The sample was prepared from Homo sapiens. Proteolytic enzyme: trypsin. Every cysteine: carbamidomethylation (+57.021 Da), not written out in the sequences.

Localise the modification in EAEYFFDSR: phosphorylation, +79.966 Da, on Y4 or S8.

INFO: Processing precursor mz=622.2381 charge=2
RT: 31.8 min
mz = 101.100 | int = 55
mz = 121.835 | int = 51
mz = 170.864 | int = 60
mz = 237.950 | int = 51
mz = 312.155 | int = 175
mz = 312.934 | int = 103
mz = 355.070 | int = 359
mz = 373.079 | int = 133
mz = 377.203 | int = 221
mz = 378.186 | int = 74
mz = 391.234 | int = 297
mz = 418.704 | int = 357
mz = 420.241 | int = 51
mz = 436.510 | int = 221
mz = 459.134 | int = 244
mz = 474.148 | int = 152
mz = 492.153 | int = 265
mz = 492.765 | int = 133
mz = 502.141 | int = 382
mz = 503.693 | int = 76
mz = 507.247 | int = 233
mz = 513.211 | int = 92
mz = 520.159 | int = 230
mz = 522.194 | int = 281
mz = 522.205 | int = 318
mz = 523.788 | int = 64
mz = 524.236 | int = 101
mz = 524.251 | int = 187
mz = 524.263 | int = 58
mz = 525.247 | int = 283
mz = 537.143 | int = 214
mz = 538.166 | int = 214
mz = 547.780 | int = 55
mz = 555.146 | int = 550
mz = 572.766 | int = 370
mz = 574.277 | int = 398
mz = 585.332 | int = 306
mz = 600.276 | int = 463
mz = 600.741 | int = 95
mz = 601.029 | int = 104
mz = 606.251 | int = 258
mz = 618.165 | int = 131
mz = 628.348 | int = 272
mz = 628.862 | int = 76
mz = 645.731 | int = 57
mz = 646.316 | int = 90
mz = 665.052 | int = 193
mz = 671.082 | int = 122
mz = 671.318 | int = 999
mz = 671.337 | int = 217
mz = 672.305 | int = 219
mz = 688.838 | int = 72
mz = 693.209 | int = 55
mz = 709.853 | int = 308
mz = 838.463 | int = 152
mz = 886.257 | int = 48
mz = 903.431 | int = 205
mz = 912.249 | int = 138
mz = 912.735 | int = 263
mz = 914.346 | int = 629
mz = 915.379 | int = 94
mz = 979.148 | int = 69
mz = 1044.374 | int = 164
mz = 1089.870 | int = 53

A fit to y4 at 524.251 and y5 at 671.318 is obtained with Y4 and not with S8. Y4 is the site: EAEY(ph)FFDSR.

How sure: almost certain
Peak annotations:
m/z 524.251: y4
m/z 671.318: y5
m/z 914.346: y6
m/z 522.194: y7(2+)
m/z 555.146: b4-H2O